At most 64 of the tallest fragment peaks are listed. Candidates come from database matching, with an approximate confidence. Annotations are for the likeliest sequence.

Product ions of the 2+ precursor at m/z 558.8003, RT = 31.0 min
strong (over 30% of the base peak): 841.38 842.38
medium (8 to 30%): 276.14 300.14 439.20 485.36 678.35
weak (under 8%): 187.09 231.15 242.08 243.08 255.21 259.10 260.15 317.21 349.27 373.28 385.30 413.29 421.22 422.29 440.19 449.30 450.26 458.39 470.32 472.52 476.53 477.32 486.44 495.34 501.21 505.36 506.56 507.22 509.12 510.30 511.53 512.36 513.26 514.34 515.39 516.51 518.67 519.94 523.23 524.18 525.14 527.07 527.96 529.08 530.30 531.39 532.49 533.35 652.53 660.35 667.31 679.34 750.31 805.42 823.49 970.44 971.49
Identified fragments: {"y7": 841.38, "y7 isotope": 842.38, "y6": 678.35, "y8²⁺": 485.36, "b2": 276.14, "b3": 439.20, "y4": 450.26, "y2-NH3": 231.15, "y6 isotope": 679.34, "y5-H2O": 531.39, "y3": 349.27, "b5": 667.31, "y6-H2O": 660.35, "y7-H2O": 823.49, "b3 isotope": 440.19, "y5-H2O isotope": 532.49}
Sequences that fit:
1. FKYEVTTTK (99%)
Molecular formula: C52H81N11O16; Monoisotopic mass: 1115.5863 Da; Mass error: -0.2 ppm; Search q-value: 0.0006; Observed mass: 1115.586 Da

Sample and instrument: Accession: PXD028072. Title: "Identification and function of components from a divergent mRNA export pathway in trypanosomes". Sample: Trypanosoma cruzi Dm28c. Affinity-purified proteins were run into 4–12% NuPAGE gel, silver-stained, excised and digested in-gel with trypsin; peptides were analysed by nano LC-MS/MS on C18 with an Orbitrap (data-dependent CID). The sample: strain: Dm28c; treatment: pull-down bait TcSub2. Enzyme: trypsin. Mass spectrometer used: LTQ Orbitrap XL ETD. Fragments were measured at unit resolution, so match them within 0.5 m/z.